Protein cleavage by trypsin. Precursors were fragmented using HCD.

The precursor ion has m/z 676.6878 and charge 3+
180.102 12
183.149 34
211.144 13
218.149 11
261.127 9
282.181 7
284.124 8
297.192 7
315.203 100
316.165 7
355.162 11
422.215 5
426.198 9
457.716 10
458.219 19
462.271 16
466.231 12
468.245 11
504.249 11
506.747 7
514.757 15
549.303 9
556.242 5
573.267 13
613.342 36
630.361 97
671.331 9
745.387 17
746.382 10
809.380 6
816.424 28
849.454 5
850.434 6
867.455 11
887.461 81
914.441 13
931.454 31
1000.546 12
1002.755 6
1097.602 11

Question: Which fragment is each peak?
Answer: 218.149: y2 +AK | 315.203: y3 +P | 462.271: y4 +F | 630.361: y6 +PA | 745.387: y7 +D | 816.424: y8 +A | 887.461: y9 +A | 1000.546: y10 +L | 1097.602: y11 +P | 549.303: y11^2+ | 261.127: b2 +IM[+15.9949] | 504.249: b4 +KD | 746.382: b6 +IE | 931.454: b8 +AN | 466.231: b8^2+ | 514.757: b9^2+ +P | 297.192: y3-18 | 867.455: b8-64 | 457.716: b8-17^2+ | 183.149: int PL-28 | 211.144: int PL | 282.181: int PLA | 284.124: int ADP | 316.165: int PAF | 355.162: int AADP | 468.245: int PLAAD

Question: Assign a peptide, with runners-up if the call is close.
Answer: IM[+15.9949]KDIEANPLAADPAFPAK (secure)

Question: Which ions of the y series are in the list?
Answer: y2, y3, y4, y6, y7, y8, y9, y10 and y11.

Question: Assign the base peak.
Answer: The ion observed at m/z 315.203 is y3. It represents the last 3 residues (PAK), charge 1+.